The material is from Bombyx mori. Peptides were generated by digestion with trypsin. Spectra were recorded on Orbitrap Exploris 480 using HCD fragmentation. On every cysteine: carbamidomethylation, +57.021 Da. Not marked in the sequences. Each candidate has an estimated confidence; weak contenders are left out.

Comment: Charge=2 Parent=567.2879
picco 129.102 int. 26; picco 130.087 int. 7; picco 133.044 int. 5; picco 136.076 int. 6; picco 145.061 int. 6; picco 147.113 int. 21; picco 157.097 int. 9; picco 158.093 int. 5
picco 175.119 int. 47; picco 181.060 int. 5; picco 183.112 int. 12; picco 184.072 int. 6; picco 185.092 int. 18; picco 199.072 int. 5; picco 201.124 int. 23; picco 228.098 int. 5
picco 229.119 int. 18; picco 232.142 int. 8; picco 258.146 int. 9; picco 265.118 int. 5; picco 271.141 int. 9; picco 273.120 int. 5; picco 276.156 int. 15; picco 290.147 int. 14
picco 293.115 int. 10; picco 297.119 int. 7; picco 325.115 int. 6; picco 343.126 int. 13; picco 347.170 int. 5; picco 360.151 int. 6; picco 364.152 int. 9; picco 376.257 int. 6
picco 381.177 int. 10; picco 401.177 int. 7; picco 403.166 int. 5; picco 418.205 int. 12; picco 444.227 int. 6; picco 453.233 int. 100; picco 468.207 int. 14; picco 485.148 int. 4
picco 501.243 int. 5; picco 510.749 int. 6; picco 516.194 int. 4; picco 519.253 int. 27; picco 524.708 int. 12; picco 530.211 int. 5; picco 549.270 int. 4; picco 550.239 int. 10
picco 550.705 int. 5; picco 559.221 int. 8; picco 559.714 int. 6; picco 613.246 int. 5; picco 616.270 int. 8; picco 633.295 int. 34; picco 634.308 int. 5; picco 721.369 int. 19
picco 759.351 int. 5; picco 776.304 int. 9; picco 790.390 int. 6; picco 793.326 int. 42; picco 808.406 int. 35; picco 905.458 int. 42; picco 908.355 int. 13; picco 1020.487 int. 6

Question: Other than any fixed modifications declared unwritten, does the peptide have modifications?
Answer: No modification to report.

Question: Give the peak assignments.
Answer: y1+ +K = 147.11 | y3+ +TK = 376.26 | y6+ +SEE = 721.37 | y7+ +S = 808.41 | y8+ +P = 905.46 | y8++ = 453.23 | y9+ +D = 1020.49 | y9++ = 510.75 | b2+ +LD = 229.12 | y1-H2O+ = 129.10 | y1-NH3+ = 130.09 | y7-H2O+ = 790.39 | y8-H2O++ = 444.23 | a2+ = 201.12 | internal PSSEE = 530.21

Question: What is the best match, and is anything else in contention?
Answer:
#1 LDPSSEETKK (secure, 99%)

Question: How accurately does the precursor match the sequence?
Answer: The error is +0.1 ppm, given a calculated m/z of 567.2879.

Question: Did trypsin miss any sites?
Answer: Missed cleavage count: 1; located after K9.